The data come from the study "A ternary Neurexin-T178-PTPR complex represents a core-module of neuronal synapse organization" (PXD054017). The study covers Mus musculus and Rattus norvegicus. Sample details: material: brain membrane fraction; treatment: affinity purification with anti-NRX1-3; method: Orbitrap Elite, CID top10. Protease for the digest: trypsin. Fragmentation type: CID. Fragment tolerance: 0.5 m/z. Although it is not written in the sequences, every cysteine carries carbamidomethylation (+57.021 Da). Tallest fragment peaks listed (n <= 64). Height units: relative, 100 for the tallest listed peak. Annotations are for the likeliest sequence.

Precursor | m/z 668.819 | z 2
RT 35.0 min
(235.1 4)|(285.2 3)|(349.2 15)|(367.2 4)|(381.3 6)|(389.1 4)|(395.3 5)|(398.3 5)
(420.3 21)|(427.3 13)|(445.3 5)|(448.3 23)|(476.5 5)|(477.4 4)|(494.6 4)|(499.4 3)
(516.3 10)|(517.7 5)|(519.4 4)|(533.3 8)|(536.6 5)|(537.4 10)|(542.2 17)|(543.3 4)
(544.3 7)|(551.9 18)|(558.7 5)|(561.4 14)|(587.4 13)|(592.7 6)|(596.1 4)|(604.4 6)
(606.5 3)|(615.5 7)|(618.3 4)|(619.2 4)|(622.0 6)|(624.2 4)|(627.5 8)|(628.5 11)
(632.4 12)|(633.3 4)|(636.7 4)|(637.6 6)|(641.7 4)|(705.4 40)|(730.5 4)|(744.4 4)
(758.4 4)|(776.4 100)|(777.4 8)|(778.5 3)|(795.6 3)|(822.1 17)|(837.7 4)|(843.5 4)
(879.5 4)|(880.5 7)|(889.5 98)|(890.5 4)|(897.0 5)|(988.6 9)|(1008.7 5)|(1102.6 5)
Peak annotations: 235.1: b2 | 349.2: b3 | 420.3: a4 | 427.3: y3 | 445.3: y7²⁺ | 448.3: b4 | 533.3: a5 | 542.2: y4 | 544.3: b5-NH3 | 551.9: y9²⁺ | 561.4: b5 | 587.4: y10²⁺ | 604.4: a6 | 615.5: b6-NH3 | 632.4: b6 | 633.3: b6 iso1 | 705.4: y5 | 758.4: y6-H2O | 776.4: y6 | 777.4: y6 iso1 | 795.6: b7 | 889.5: y7 | 890.5: y7 iso1 | 988.6: y8 | 1102.6: y9
Proposed peptide: YANVIAYDHS[Formyl]R (confidence 0.85); else something else (confidence 0.15)
PTMs: formylation on S10
Formula: C59H85N17O19
Theoretical neutral mass: 1335.6208 Da
Order not shown by the fragments: H9-R11